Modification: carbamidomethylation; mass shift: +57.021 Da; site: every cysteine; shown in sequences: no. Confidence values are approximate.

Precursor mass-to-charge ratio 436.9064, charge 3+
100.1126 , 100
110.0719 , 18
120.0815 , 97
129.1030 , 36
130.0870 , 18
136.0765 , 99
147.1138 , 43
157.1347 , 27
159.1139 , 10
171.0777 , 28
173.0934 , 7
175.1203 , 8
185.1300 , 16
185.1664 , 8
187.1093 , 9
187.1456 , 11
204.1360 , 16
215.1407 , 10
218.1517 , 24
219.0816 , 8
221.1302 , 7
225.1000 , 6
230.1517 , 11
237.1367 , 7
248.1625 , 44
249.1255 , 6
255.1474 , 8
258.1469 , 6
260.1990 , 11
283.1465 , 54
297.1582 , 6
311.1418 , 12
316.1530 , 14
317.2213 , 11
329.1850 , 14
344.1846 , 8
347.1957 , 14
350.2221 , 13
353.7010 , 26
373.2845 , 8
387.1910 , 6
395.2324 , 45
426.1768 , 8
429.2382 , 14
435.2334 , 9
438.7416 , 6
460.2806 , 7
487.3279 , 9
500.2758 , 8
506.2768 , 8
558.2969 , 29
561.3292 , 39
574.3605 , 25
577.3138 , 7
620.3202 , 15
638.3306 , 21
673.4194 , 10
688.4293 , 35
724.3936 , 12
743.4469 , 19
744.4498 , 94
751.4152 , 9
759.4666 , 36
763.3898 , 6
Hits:
* LVHSSNLYFTK (99%)
Calculated monoisotopic mass: 1307.6874 Da
Intensity explained: 38%
Backbone bonds with an ion: 6 of 10
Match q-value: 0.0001
Taxon: Saccharomyces cerevisiae
Neutral mass: 1307.697 Da
Fragment matches: immonium H at 110.07, immonium F at 120.08, y1-18 at 129.10, y1-17 at 130.09, immonium Y at 136.08, y1 at 147.11, a2 at 185.17, y2-18 at 230.15, y2 at 248.16, b3 at 350.22, y3 at 395.23, int HSSN at 426.18, b5-18 at 506.28, y4 at 558.30, b6-18 at 620.32, b6 at 638.33, b7 at 751.42

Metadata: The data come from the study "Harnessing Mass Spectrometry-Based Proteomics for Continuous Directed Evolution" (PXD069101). organism=Saccharomyces cerevisiae. Conditions of this sample: method: nano C18 LC, Orbitrap Fusion DDA, label-free. The proteins underwent trypsin digestion. The data were collected using HCD fragmentation.